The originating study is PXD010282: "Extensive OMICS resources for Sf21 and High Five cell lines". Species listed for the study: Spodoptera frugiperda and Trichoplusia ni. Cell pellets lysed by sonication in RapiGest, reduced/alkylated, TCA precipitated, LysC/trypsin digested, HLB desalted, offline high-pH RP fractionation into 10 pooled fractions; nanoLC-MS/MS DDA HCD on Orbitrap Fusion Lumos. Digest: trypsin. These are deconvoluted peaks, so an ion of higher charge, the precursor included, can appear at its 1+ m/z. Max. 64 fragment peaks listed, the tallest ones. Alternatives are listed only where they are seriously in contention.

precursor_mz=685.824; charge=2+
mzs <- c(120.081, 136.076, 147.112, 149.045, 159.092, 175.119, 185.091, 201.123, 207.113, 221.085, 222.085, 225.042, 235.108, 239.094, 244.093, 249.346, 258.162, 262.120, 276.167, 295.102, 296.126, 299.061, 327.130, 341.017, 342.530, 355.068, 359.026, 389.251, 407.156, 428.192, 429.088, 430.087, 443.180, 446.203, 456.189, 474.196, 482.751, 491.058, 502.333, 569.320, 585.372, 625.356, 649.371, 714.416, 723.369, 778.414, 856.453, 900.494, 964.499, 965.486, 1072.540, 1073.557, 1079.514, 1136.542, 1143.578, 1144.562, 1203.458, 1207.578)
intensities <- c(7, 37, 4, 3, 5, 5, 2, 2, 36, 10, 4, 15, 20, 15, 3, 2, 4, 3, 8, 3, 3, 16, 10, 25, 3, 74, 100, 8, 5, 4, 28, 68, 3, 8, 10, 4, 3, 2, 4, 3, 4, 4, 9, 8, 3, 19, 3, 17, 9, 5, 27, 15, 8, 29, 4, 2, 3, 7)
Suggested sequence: YAGDWEM(+15.99)IITR
Confidence: almost certain
PTMs: oxidation on M7; Calculated monoisotopic mass: 1369.6336 Da; Share of listed intensity explained: 37%; Backbone bonds with an ion: 10 of 10; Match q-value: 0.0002; Organism: Trichoplusia ni; Order not fixed by the main ion series: none
Ions assigned: y1 at 175.119, y2 at 276.167, y3 at 389.251, y4 at 502.333, y5 at 649.371, y6 at 778.414, y7 at 964.499, y7++ at 482.751, y8 at 1079.514, y9 at 1136.542, y10 at 1207.578, b2 at 235.108, b4 at 407.156, y5-CH4SO at 585.372, y6-CH4SO at 714.416, y7-CH4SO at 900.494, y9-CH4SO at 1072.540, y10-CH4SO at 1143.578, a2 at 207.113, int(AGD) at 244.093, imm(Y) at 136.076, imm(W) at 159.092